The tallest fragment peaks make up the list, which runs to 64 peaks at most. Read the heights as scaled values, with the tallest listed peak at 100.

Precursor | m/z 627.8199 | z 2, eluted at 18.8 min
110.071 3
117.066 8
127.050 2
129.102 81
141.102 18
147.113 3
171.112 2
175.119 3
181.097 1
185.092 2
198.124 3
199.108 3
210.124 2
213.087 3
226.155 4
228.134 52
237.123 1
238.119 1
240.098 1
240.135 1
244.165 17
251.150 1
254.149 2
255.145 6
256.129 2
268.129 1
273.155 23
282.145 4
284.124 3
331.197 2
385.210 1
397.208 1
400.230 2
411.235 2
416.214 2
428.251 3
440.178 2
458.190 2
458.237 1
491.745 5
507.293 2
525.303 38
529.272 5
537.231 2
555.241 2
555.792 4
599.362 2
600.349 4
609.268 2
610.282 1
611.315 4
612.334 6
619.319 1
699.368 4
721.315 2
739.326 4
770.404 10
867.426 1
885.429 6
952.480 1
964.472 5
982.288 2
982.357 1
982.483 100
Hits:
1) [+57.0215]-SKPDASSPPSPK | 90%
PTMs: carbamidomethylation on the N-terminus | Molecular formula: C53H87N15O20 | Theoretical neutral mass: 1253.6252 Da | Share of listed intensity explained: 71% | Bond coverage: 11 of 11 | From protein: Calnexin (CANX, A7Z066) | Residues: 47-58 | Precursor neutral mass: 1253.625 Da | Stretches of unproven order: none
Peak identities:
- 117.066: a1
- 129.102: y1-H2O
- 147.113: y1
- 185.092: internal SP
- 213.087: internal PD
- 226.155: y2-H2O
- 244.165: y2
- 255.145: b2-H2O
- 256.129: b2-NH3
- 273.155: b2
- 282.145: internal SPP
- 284.124: internal PDA
- 331.197: y3
- 428.251: y4
- 458.190: internal PDASS
- 491.745: y10^2
- 507.293: y5-H2O
- 525.303: y5
- 555.241: internal PDASSP
- 555.792: y11^2
- 612.334: y6
- 699.368: y7
- 770.404: y8
- 867.426: y9-H2O
- 885.429: y9
- 964.472: y10-H2O
- 982.483: y10

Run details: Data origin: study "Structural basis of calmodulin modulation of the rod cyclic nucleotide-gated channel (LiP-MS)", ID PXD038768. Sample organism: Bos taurus. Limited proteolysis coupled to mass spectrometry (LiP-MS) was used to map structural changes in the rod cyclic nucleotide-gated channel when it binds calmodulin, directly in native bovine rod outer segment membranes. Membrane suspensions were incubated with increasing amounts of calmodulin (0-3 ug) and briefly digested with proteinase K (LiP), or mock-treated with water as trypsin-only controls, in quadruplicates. Digestion enzyme: trypsin. Fragmentation was carried out by HCD, with Orbitrap Exploris 480 as the instrument.